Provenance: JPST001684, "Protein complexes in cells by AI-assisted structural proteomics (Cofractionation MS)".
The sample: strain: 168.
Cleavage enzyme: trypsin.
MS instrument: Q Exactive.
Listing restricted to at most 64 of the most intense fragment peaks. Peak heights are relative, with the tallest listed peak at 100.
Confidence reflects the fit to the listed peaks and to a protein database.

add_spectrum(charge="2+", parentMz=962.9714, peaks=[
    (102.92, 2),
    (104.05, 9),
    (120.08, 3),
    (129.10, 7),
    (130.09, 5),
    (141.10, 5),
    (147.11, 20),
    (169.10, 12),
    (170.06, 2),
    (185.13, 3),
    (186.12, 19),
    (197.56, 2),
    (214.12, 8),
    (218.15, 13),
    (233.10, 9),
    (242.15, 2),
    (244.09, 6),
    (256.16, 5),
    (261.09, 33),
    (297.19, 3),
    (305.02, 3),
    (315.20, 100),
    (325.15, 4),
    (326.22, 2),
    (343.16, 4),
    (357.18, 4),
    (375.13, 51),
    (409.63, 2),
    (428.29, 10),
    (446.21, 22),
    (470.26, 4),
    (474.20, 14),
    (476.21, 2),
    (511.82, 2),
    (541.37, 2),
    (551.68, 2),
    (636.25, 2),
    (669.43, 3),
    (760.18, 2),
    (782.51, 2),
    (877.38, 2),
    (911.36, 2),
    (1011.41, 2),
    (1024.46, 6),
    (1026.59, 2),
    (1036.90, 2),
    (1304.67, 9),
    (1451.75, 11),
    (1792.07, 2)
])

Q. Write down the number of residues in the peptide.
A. Its length is 16 residues.

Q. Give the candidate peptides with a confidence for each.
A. MENVFDYEDIQLIPAK - 99%

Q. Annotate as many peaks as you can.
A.
315.20,y3
375.13,b3
261.09,b2
446.21,a4
147.11,y1
186.12,int NV-CO
474.20,b4
218.15,y2
169.10,int PA
1451.75,y12
428.29,y4
104.05,imm. M
233.10,a2
1304.67,y11
214.12,int NV
129.10,y1-H2O
244.09,int EN
141.10,int PA-CO
130.09,y1-NH3
470.26,int DIQL
357.18,int DIQ
325.15,int ENV-H2O
343.16,int ENV
669.43,y6
120.08,imm. F
297.19,y3-H2O
242.15,int IQ
541.37,y5
476.21,int NVFD
1026.59,y9
782.51,y7

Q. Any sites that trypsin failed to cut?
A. Missed cleavages: none.

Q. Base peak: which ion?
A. It is y3 at m/z 315.20: the last 3 residues (PAK), charge 1+.

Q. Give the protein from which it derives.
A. GMP reductase (guaC, O05269), residues 1 to 16.